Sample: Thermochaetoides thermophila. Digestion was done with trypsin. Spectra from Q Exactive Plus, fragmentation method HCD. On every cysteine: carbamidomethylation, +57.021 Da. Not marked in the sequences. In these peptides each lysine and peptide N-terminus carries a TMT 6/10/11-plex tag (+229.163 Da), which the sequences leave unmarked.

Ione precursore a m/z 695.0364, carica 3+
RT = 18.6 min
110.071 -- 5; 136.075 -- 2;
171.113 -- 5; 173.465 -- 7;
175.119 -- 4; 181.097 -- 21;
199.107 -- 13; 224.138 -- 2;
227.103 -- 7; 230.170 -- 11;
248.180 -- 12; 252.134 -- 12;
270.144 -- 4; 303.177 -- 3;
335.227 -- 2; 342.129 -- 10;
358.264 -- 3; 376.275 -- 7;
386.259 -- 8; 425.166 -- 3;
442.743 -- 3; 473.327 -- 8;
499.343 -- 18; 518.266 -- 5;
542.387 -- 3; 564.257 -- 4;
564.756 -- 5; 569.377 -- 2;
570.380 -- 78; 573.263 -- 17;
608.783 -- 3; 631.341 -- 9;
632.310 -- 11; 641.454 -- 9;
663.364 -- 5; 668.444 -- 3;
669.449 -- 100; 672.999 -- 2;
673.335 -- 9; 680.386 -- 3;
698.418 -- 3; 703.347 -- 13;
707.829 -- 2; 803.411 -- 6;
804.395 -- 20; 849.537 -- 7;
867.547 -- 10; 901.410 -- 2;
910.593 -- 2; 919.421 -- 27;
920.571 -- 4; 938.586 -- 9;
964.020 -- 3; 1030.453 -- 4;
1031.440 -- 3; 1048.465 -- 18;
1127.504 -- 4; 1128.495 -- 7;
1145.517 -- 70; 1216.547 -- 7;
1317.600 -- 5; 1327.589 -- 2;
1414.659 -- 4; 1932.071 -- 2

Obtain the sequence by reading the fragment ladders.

For the precursor at m/z 695.0364 in charge state 3+, the neutral mass is 2082.087 Da.

y ladder from the C-terminus, baseline water + proton = 19.018:
y1 175.119: +156.101 = R
y2 303.177: +128.058 = Q
y4 518.266: +215.089 = a gap that fits N + T, or Q + S (order open)
y5 632.310: +114.044 = N
y6 703.347: +71.037 = A
y7 804.395: +101.048 = T
y8 919.421: +115.026 = D
y9 1048.465: +129.044 = E
y10 1145.517: +97.052 = P
y11 1216.547: +71.030 = A
y12 1317.600: +101.053 = T
y13 1414.659: +97.059 = P
Last y ion to MH+: 668.44 = residues left unassigned

The b series goes from the N-terminus, and its starting value is a proton (1.007):
b 386.259: +385.252 = a gap that fits R, or G + V, after taking off the terminal +229.16 (order open)
b 499.343: +113.084 = L/I
b 570.380: +71.037 = A
b 669.449: +99.069 = V
b 867.547: +198.098 = a gap that fits P + T (order open)
b 938.586: +71.039 = A

Putting the steps together: <gap 385.252>LAVPTAPEDTAN<gap 215.089>QR. This is not a full sequence. L is written for L/I.

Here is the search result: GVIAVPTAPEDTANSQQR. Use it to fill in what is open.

385.252 = [TMT6plex]-GV (calculated 385.253)
215.089 = SQ (calculated 215.091)
The whole peptide comes to 2082.091 Da, against 2082.087 measured.

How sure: 99%
Interpreted peaks:
171.11,internal-AV
175.12,y1
181.10,internal-PT-H2O
199.11,internal-PT
227.10,internal-PE
230.17,whole tag
252.13,internal-PTA-H2O
270.14,internal-PTA
303.18,y2
342.13,internal-PED
358.26,a2
386.26,b2
499.34,b3
518.27,y4
542.39,a4
564.26,y10-H2O++
564.76,y10-H2O++ iso1
570.38,b4
573.26,y10++
608.78,y11++
632.31,y5
641.45,a5
669.45,b5
703.35,y6
707.83,y13++
804.40,y7
849.54,b7-H2O
867.55,b7
901.41,y8-H2O
910.59,a8
919.42,y8
920.57,b8-H2O
938.59,b8
1030.45,y9-H2O
1031.44,y9-NH3
1048.47,y9
1127.50,y10-H2O
1128.50,y10-NH3
1145.52,y10
1216.55,y11
1317.60,y12
1414.66,y13